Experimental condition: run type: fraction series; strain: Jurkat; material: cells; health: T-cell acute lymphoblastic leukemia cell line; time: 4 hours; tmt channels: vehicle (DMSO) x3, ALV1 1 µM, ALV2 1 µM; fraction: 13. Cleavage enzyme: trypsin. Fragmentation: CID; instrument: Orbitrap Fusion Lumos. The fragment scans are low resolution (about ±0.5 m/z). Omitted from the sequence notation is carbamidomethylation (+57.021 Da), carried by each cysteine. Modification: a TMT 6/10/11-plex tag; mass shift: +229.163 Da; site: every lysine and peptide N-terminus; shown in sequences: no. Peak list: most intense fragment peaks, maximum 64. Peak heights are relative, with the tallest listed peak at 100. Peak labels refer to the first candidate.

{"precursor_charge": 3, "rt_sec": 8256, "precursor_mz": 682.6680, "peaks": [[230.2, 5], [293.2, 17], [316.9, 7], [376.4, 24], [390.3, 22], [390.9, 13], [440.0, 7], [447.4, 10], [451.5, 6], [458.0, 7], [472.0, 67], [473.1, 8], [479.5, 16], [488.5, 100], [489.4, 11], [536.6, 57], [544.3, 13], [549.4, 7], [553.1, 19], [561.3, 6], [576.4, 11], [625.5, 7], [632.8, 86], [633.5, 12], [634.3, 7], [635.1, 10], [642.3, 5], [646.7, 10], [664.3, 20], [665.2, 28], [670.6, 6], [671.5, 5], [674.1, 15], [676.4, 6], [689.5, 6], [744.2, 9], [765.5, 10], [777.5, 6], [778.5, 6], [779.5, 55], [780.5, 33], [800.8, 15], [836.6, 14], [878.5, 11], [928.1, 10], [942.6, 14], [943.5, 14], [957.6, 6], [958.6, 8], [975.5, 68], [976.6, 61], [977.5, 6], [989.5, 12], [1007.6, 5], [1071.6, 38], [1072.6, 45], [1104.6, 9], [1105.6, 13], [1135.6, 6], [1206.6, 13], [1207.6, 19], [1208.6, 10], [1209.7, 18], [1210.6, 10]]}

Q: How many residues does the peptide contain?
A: The peptide has 15 residues.

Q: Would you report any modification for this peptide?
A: Yes: oxidation on M3.

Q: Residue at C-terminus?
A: Arginine, symbol R.

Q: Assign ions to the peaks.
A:
488.5	y8++
975.5	y8
472.0	b6++
536.6	b7++
779.5	b5
1071.6	b7
780.5	b5 isotope
664.3	y5
553.1	y9++
479.5	y8-H2O++
942.6	b6
878.5	y7
1104.6	y9
958.6	y8-NH3
625.5	y10-H2O++
549.4	y4
440.0	y7++
561.3	b3
957.6	y8-H2O
777.5	y6

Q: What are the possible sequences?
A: SPM(+15.99)AFYEPTLDCTLR - 0.99

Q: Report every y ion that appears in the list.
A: y4, y5, y6, y7, y8 and y9.

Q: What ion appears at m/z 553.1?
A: At m/z 553.1: y9++, corresponding to the last 9 residues (EPTLDCTLR), charge 2+.

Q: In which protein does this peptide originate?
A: General transcription factor 3C polypeptide 1 (GTF3C1, Q12789), residues 2078 to 2092.

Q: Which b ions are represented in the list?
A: b3, b5, b6 and b7.